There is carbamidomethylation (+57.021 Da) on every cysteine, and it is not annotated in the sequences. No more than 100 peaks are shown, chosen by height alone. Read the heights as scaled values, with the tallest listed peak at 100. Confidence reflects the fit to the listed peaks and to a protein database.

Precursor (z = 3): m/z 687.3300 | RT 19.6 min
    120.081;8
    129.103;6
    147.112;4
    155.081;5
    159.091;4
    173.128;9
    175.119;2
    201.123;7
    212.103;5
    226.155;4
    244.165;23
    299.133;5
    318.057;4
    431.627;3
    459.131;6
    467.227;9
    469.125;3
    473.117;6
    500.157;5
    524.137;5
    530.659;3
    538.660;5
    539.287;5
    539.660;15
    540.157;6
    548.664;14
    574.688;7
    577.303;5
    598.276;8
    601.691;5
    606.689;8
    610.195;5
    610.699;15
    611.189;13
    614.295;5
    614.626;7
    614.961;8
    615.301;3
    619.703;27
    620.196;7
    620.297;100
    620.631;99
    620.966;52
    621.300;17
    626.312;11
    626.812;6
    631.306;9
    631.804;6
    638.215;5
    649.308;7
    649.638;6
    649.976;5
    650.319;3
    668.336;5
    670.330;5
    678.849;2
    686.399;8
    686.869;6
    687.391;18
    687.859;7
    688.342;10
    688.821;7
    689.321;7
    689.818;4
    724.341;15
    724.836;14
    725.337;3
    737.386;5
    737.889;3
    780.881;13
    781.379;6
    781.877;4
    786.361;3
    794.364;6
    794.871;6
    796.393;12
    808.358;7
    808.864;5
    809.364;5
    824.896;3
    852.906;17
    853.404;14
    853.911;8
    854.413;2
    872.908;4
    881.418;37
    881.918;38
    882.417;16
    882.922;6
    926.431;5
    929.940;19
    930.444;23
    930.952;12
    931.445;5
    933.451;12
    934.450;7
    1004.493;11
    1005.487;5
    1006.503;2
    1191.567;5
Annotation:
620.30,y18+++
620.63,y18+++ M+1
620.97,y18+++ M+2
881.92,y17++ M+1
881.42,y17++
244.17,y2
930.44,y18++ M+1
929.94,y18++
621.30,y18+++ M+3
852.91,y16++
882.42,y17++ M+2
724.34,y13++
724.84,y13++ M+1
853.40,y16++ M+1
780.88,y14++
930.95,y18++ M+2
933.45,y8
796.39,y7
1004.49,y9
173.13,a2
631.31,y11++
467.23,y8++
853.91,y16++ M+2
934.45,y8 M+1
201.12,b2
649.31,y19+++
882.92,y17++ M+3
781.38,y14++ M+1
631.80,y11++ M+1
129.10,y1-H2O
649.64,y19+++ M+1
668.34,y6
931.45,y18++ M+3
539.29,y5
1005.49,y9 M+1
649.98,y19+++ M+2
299.13,int(SPGG)
212.10,int(PGG)
781.88,y14++ M+2
159.09,imm. W
147.11,y1
226.16,y2-H2O
872.91,y17-NH3++
725.34,y13++ M+2
854.41,y16++ M+3
Assignment: LSPGGSLADAWAHQEGTHPK with an M+1 precursor 0.90
Modifications: none; Monoisotopic mass: 2057.9919 Da; Bond coverage: 14 of 19; From protein: Serine/threonine-protein kinase TBK1 (TBK1, Q9UHD2); Measured neutral mass: 2058.968 Da (M+1 peak); Stretches of unproven order: G5-S6, A8-D9, A10-W11, G16-H18

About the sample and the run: This one is from Homo sapiens. Recorded for this sample: run type: fraction series; strain: HEK293; material: cells; fraction: 14. The protease here was trypsin. Fragmentation: HCD.